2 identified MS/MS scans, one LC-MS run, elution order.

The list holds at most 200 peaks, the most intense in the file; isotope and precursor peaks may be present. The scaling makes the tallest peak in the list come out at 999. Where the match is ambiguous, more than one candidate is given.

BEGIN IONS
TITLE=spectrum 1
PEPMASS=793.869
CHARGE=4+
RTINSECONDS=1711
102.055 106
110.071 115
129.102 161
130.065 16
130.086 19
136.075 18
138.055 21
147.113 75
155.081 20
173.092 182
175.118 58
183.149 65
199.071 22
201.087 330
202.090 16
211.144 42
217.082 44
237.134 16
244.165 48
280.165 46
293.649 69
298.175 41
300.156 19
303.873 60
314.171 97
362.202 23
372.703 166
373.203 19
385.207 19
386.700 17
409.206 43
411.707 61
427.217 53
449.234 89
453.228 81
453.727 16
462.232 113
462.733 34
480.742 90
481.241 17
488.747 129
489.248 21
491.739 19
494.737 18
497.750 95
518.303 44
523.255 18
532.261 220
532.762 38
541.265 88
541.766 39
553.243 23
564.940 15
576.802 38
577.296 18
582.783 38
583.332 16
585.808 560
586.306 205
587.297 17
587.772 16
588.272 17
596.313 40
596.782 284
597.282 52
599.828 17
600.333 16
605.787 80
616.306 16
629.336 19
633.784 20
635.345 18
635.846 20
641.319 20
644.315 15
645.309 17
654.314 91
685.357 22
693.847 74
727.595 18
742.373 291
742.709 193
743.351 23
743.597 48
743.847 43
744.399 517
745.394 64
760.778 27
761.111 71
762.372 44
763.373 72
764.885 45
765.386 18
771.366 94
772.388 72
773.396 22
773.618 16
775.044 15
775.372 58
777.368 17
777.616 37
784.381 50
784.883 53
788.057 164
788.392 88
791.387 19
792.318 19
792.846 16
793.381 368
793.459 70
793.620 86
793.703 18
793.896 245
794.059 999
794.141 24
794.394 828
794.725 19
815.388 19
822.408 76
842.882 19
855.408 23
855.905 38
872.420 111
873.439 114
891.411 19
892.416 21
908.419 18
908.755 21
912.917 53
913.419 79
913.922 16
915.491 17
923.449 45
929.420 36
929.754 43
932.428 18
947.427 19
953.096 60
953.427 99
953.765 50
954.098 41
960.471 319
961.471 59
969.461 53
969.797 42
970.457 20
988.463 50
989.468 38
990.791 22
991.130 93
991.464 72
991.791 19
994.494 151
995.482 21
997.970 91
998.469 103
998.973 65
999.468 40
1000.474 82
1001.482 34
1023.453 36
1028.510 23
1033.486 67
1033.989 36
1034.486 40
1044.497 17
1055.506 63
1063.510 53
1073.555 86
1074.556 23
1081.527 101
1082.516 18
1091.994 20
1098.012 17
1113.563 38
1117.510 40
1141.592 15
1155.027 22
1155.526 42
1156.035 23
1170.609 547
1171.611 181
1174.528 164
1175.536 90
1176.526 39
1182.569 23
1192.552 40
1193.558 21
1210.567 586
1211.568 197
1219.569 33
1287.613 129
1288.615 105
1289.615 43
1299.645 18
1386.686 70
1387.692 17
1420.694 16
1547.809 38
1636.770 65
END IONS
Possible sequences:
1. AELADSM[Oxidation]KNEAGIDEGHVIGESESVHSGASK selected as M+2 | 90%
2. AELADSM[Oxidation]KN[Deamidated]EAGIDEGHVIGESESVHSGASK selected as M+1 | 10%
A deamidated peptide is hard to tell from a heavier isotope of the unmodified one.
Mods: oxidation on M7; Monoisotopic mass: 3169.4470 Da; Explained intensity: 29%; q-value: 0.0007
Interpreted peaks (top candidate):
m/z 1210.57: y24-NH3²⁺
m/z 201.09: b2
m/z 173.09: a2
m/z 1174.53: y12
m/z 129.10: y1-H2O
m/z 1287.61: y13
m/z 110.07: immonium H
m/z 102.06: immonium E
m/z 1288.62: y13+i
m/z 998.47: y20²⁺+i
m/z 953.43: y28³⁺+i
m/z 314.17: b3
m/z 991.13: y29³⁺+i
m/z 997.97: y20²⁺
m/z 1175.54: y12+i
m/z 449.23: y5
m/z 913.42: y18²⁺+i
m/z 147.11: y1
m/z 693.85: y14²⁺
m/z 772.39: y8
m/z 991.46: y29³⁺+2i
m/z 1386.69: y14
m/z 293.65: y6²⁺
m/z 1033.49: y21²⁺
m/z 998.97: y20²⁺+2i
m/z 953.10: y28³⁺
m/z 969.46: y19²⁺
m/z 912.92: y18²⁺
m/z 988.46: y10
m/z 953.77: y28³⁺+2i
m/z 743.60: y29⁴⁺+i
m/z 762.37: y15²⁺
m/z 929.75: y27³⁺+i
m/z 743.85: y29⁴⁺+2i
m/z 1289.62: y13+2i
m/z 1155.53: y23²⁺+i
m/z 954.10: y28³⁺+3i
m/z 1034.49: y21²⁺+2i
m/z 1117.51: y11
m/z 999.47: y20²⁺+3i
m/z 989.47: y10+i
m/z 855.91: y17²⁺+i
m/z 777.62: precursor-CH4SO⁴⁺+i
m/z 1033.99: y21²⁺+i
m/z 929.42: y27³⁺
m/z 553.24: b10²⁺
m/z 855.41: y17²⁺
m/z 1156.04: y23²⁺+2i
m/z 743.35: y29⁴⁺
m/z 362.20: y4
m/z 773.40: y8+i
m/z 1155.03: y23²⁺
m/z 685.36: y7
m/z 990.79: y29³⁺
m/z 1091.99: b21²⁺
m/z 991.79: y29³⁺+3i
m/z 300.16: int. LAD
m/z 130.09: y1-NH3
m/z 385.21: b4
m/z 494.74: y10²⁺
m/z 777.37: precursor-CH4SO⁴⁺
m/z 386.70: y8²⁺
m/z 1098.01: y22²⁺
m/z 588.27: y12²⁺+i
m/z 1387.69: y14+i
m/z 913.92: y18²⁺+2i
m/z 202.09: b2+i
m/z 587.77: y12²⁺
m/z 644.32: y13²⁺

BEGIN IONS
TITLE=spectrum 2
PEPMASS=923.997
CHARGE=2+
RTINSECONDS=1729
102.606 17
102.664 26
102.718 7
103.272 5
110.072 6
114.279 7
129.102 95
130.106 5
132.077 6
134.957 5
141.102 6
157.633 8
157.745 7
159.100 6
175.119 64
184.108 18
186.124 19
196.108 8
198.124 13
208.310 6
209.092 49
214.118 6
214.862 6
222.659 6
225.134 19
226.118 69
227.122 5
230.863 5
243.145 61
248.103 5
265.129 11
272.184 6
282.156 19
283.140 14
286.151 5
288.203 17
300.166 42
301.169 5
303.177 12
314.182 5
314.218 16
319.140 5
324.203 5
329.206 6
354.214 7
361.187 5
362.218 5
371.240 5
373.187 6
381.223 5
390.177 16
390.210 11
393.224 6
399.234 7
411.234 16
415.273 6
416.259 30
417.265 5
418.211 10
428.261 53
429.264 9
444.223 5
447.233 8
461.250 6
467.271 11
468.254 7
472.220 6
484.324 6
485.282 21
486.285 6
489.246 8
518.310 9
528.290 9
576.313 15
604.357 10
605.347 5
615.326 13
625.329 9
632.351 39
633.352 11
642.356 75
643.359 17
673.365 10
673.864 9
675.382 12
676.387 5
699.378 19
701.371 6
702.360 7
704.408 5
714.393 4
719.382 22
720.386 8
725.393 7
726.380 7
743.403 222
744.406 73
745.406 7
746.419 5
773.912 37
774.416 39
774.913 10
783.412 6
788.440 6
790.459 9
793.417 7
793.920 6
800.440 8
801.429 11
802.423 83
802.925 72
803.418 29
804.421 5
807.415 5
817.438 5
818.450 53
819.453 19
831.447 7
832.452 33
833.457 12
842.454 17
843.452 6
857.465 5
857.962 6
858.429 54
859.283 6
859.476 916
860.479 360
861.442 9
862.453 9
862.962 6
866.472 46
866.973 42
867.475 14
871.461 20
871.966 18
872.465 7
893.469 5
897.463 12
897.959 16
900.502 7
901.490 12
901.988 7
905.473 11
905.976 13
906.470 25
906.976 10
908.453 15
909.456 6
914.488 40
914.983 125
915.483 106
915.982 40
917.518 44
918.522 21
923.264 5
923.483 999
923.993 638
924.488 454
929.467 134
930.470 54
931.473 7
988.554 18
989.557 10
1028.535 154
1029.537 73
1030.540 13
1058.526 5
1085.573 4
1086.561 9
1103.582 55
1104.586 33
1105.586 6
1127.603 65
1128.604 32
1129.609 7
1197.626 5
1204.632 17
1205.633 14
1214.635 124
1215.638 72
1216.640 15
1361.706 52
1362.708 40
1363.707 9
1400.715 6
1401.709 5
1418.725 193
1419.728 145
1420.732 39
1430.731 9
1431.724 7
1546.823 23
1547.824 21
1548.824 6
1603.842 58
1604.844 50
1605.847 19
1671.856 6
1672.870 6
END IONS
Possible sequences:
1. NKGKGFSVVADTPELQR selected as M+1 | 99%
Mods: none; Monoisotopic mass: 1844.9745 Da; Explained intensity: 45%; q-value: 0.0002
Interpreted peaks:
m/z 743.40: y6
m/z 1418.73: y13
m/z 1028.54: y9
m/z 1419.73: y13+i
m/z 929.47: y8
m/z 914.98: precursor-NH3²⁺
m/z 1214.64: y11
m/z 915.48: precursor-NH3²⁺+i
m/z 802.42: y15²⁺
m/z 642.36: y5
m/z 744.41: y6+i
m/z 1029.54: y9+i
m/z 1215.64: y11+i
m/z 802.93: y15²⁺+i
m/z 226.12: b2-NH3
m/z 1127.60: y10
m/z 175.12: y1
m/z 243.15: b2
m/z 1603.84: y15
m/z 1103.58: b11
m/z 858.43: y7
m/z 930.47: y8+i
m/z 428.26: b4
m/z 818.45: b8
m/z 1361.71: y12
m/z 1604.84: y15+i
m/z 866.47: y16²⁺
m/z 917.52: b9
m/z 866.97: y16²⁺+i
m/z 300.17: b3
m/z 1362.71: y12+i
m/z 915.98: precursor-NH3²⁺+2i
m/z 914.49: precursor-H2O²⁺
m/z 632.35: b6
m/z 1420.73: y13+2i
m/z 774.42: y14²⁺+i
m/z 773.91: y14²⁺
m/z 1104.59: b11+i
m/z 1128.60: y10+i
m/z 416.26: y3
m/z 1546.82: y14
m/z 719.38: b7
m/z 485.28: b5
m/z 1547.82: y14+i
m/z 918.52: b9+i
m/z 819.45: b8+i
m/z 225.13: b2-H2O
m/z 186.12: int. KG
m/z 282.16: b3-H2O
m/z 1605.85: y15+2i
m/z 988.55: b10
m/z 643.36: y5+i
m/z 1204.63: b12
m/z 314.22: int. KGK
m/z 411.23: b4-NH3
m/z 1216.64: y11+2i
m/z 283.14: b3-NH3
m/z 867.48: y16²⁺+2i
m/z 1205.63: b12+i
m/z 1030.54: y9+2i
m/z 615.33: b6-NH3
m/z 303.18: y2
m/z 467.27: b5-H2O
m/z 801.43: b8-NH3
m/z 390.21: int. GKGF
m/z 633.35: b6+i
m/z 989.56: b10+i
m/z 774.91: y14²⁺+2i
m/z 604.36: a6
m/z 790.46: a8
m/z 1086.56: b11-NH3
m/z 625.33: y5-NH3
m/z 1363.71: y12+2i
m/z 429.26: b4+i
m/z 1430.73: b14
m/z 720.39: b7+i
m/z 800.44: b8-H2O
m/z 931.47: y8+2i
m/z 745.41: y6+2i
m/z 793.42: y15-H2O²⁺
m/z 726.38: y6-NH3
m/z 1129.61: y10+2i
m/z 399.23: y3-NH3
m/z 1431.72: b14+i
m/z 468.25: b5-NH3
m/z 725.39: y6-H2O
m/z 702.36: b7-NH3
m/z 1548.82: y14+2i
m/z 701.37: b7-H2O
m/z 1672.87: b16+i
m/z 793.92: y15-H2O²⁺+i
m/z 857.96: y16-H2O²⁺+i
m/z 1400.72: y13-H2O
m/z 1671.86: b16
m/z 486.29: b5+i
m/z 1105.59: b11+2i
m/z 857.47: y16-H2O²⁺
m/z 227.12: b2-NH3+i
m/z 371.24: int. KGKG
m/z 1401.71: y13-H2O+i
m/z 417.27: y3+i
m/z 286.15: y2-NH3
m/z 301.17: b3+i
m/z 1085.57: b11-H2O

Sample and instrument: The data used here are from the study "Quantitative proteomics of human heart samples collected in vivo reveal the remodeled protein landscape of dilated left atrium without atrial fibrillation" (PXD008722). Organism(s): Homo sapiens. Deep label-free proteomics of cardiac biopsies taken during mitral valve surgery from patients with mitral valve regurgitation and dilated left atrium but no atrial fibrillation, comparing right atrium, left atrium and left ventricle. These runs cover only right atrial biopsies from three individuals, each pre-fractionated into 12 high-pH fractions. Recorded for this sample: material: right atrium biopsy; clinical group: mitral valve regurgitation; fraction: 12. Peptides were generated by digestion with trypsin. Recorded with HCD fragmentation (instrument: Q Exactive).